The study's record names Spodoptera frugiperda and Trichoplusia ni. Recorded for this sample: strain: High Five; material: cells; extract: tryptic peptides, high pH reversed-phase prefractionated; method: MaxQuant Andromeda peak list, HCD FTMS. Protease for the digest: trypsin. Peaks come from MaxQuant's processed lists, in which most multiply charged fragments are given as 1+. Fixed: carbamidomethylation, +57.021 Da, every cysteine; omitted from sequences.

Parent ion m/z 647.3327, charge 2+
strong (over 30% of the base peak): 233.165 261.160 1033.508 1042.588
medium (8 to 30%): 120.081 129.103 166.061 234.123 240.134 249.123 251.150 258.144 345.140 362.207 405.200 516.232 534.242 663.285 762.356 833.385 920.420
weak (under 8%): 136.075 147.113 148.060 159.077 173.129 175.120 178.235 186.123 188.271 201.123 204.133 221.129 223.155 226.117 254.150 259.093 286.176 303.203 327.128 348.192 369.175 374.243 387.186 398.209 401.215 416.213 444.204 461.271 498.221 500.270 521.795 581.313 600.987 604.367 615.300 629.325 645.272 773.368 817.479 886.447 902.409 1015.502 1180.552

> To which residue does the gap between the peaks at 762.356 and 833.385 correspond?
The gap amounts to 71.029; the matching residue is alanine (A) at residue mass 71.037.

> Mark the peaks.
m/z 148.060: y1
m/z 405.200: y3
m/z 534.242: y4
m/z 663.285: y5
m/z 762.356: y6
m/z 833.385: y7
m/z 920.420: y8
m/z 1033.508: y9
m/z 1180.552: y10
m/z 261.160: b2
m/z 374.243: b3
m/z 461.271: b4
m/z 259.093: y2-H2O
m/z 387.186: y3-H2O
m/z 516.232: y4-H2O
m/z 645.272: y5-H2O
m/z 902.409: y8-H2O
m/z 1015.502: y9-H2O
m/z 500.270: b9-H2O^2
m/z 233.165: a2
m/z 159.077: internal-SA
m/z 173.129: internal-LS-CO
m/z 201.123: internal-LS
m/z 240.134: internal-EK-H2O
m/z 258.144: internal-EK
m/z 348.192: internal-FLS
m/z 120.081: imm(F)

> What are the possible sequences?
LFLSAVEEKEE (confident, 99%)